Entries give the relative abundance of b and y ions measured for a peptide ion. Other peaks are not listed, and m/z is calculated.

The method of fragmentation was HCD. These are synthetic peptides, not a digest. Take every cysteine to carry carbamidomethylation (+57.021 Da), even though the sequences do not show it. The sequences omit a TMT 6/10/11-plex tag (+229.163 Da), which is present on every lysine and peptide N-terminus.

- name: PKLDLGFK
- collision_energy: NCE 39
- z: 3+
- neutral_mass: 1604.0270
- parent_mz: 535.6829
342.744 (9) = b2(2+), 376.276 (12) = y1, 399.286 (7) = b3(2+),
456.800 (100) = b4(2+), 513.342 (7) = b5(2+), 523.344 (7) = y2,
541.852 (7) = b6(2+), 580.366 (20) = y3, 615.387 (4) = b7(2+),
639.913 (2) = y7(2+), 693.450 (32) = y4, 808.477 (7) = y5,
912.592 (4) = b4, 921.561 (3) = y6

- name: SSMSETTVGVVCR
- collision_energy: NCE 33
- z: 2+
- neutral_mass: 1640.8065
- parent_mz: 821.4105
175.119 (100) = y1, 317.202 (62) = b1, 335.150 (13) = y2,
404.234 (16) = b2, 434.218 (18) = y3, 535.275 (35) = b3,
590.308 (18) = y5, 622.307 (24) = b4, 751.349 (57) = b5,
790.424 (43) = y7, 852.397 (41) = b6, 891.472 (49) = y8,
953.445 (67) = b7, 1020.514 (18) = y9, 1052.513 (53) = b8,
1107.546 (47) = y10, 1109.535 (78) = b9, 1208.603 (18) = b10,
1238.587 (19) = y11, 1307.671 (22) = b11, 1325.619 (41) = y12,
1467.702 (13) = b12

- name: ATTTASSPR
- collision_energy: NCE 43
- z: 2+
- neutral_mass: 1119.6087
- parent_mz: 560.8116
175.119 (100) = y1, 272.172 (62) = y2, 301.207 (49) = b1,
402.255 (23) = b2, 446.236 (15) = y4, 503.303 (21) = b3,
517.273 (18) = y5, 604.350 (39) = b4, 675.387 (61) = b5,
762.419 (43) = b6, 820.416 (30) = y8, 849.452 (21) = b7

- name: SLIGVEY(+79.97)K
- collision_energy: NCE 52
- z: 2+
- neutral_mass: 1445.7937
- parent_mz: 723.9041
317.202 (100) = b1, 376.276 (13) = y1, 430.286 (46) = b2,
543.370 (13) = b3, 600.392 (20) = b4, 619.305 (3) = y2,
699.460 (3) = b5, 828.503 (2) = b6, 904.438 (1) = y5

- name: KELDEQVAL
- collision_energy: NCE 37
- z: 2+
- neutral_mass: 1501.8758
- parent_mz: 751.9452
132.102 (5) = y1, 203.139 (6) = y2, 472.794 (69) = b4(2+),
537.316 (45) = b5(2+), 601.345 (100) = b6(2+), 650.879 (17) = b7(2+),
686.398 (5) = b8(2+), 716.471 (3) = b2, 829.555 (1) = b3,
944.582 (7) = b4, 1073.624 (6) = b5, 1201.683 (4) = b6

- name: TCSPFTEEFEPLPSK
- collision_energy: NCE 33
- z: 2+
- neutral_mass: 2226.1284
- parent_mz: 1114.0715
331.218 (9) = b1, 376.276 (20) = y1, 463.308 (2) = y2,
491.249 (13) = b2, 560.361 (100) = y3, 578.281 (25) = b3,
673.445 (5) = y4, 770.497 (54) = y5, 822.402 (10) = b5,
899.540 (7) = y6, 923.449 (9) = b6, 1046.608 (8) = y7,
1052.492 (11) = b7, 1175.651 (4) = y8, 1181.535 (15) = b8,
1304.694 (2) = y9, 1328.603 (9) = b9, 1405.741 (3) = y10,
1457.646 (18) = b10, 1554.698 (2) = b11, 1649.862 (4) = y12,
1667.782 (6) = b12

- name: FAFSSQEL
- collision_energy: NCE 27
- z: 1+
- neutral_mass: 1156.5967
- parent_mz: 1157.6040
377.239 (41) = b1, 389.203 (3) = y3, 448.276 (64) = b2,
476.235 (2) = y4, 595.344 (77) = b3, 682.376 (59) = b4,
769.408 (48) = b5, 781.373 (5) = y7, 897.467 (60) = b6,
1026.509 (100) = b7

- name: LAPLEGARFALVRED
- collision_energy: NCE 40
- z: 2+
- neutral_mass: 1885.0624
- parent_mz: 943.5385
343.254 (100) = b1, 414.291 (71) = b2, 419.188 (6) = y3,
511.344 (4) = b3, 518.257 (3) = y4, 567.307 (12) = y10(2+),
624.428 (9) = b4, 684.914 (6) = b11(2+), 702.378 (8) = y6,
734.448 (4) = b12(2+), 736.896 (8) = y13(2+), 753.471 (19) = b5,
772.415 (4) = y14(2+), 810.492 (5) = b6, 812.498 (10) = b13(2+),
849.446 (8) = y7, 877.020 (7) = b14(2+), 881.529 (6) = b7

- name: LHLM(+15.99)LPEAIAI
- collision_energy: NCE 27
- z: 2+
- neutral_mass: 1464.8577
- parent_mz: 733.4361
203.139 (3) = y2, 316.223 (1) = y3, 427.262 (9) = b5(2+),
475.788 (2) = b6(2+), 480.313 (1) = b2, 540.310 (26) = b7(2+),
575.828 (100) = b8(2+), 593.397 (2) = b3, 613.356 (4) = y6,
632.370 (40) = b9(2+), 667.889 (24) = b10(2+), 740.433 (4) = b4,
853.517 (16) = b5, 1079.612 (1) = b7, 1150.649 (5) = b8,
1263.733 (2) = b9

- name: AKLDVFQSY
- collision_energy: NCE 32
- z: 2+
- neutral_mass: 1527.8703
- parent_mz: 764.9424
182.081 (5) = y1, 269.113 (5) = y2, 301.207 (2) = b1,
397.172 (2) = y3, 443.792 (100) = b4(2+), 493.326 (25) = b5(2+),
566.860 (36) = b6(2+), 630.889 (57) = b7(2+), 658.465 (2) = b2,
674.405 (20) = b8(2+), 771.549 (1) = b3, 886.576 (7) = b4,
985.645 (4) = b5, 1132.713 (5) = b6

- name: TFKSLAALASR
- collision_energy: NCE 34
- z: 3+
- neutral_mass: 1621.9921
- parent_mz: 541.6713
175.119 (67) = y1, 331.218 (13) = b1, 418.276 (13) = b3(2+),
461.792 (20) = b4(2+), 517.309 (13) = y5, 518.334 (40) = b5(2+),
553.852 (47) = b6(2+), 573.364 (13) = y9(2+), 588.346 (20) = y6,
589.371 (100) = b7(2+), 645.913 (53) = b8(2+), 646.898 (27) = y10(2+),
681.431 (47) = b9(2+), 724.948 (27) = b10(2+), 788.462 (7) = y8

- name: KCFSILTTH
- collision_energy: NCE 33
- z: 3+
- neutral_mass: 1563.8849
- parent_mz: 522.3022
156.077 (100) = y1, 257.124 (19) = y2, 294.218 (2) = b1(2+),
358.172 (5) = y3, 374.233 (3) = b2(2+), 447.767 (5) = b3(2+),
471.256 (2) = y4, 491.283 (35) = b4(2+), 547.825 (64) = b5(2+),
587.428 (1) = b1, 604.367 (59) = b6(2+), 654.891 (40) = b7(2+),
705.415 (13) = b8(2+), 981.559 (2) = b4, 1094.643 (1) = b5

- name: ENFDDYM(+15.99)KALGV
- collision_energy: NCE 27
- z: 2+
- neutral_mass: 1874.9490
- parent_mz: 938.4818
359.213 (18) = b1, 473.256 (8) = b2, 620.324 (7) = b3,
716.487 (7) = y5, 735.351 (38) = b4, 759.379 (17) = y11(2+),
794.890 (40) = b9(2+), 850.378 (49) = b5, 851.432 (100) = b10(2+),
879.942 (32) = b11(2+), 1013.441 (5) = b6, 1026.586 (24) = y7,
1141.612 (15) = y8, 1256.639 (4) = y9, 1517.751 (5) = y11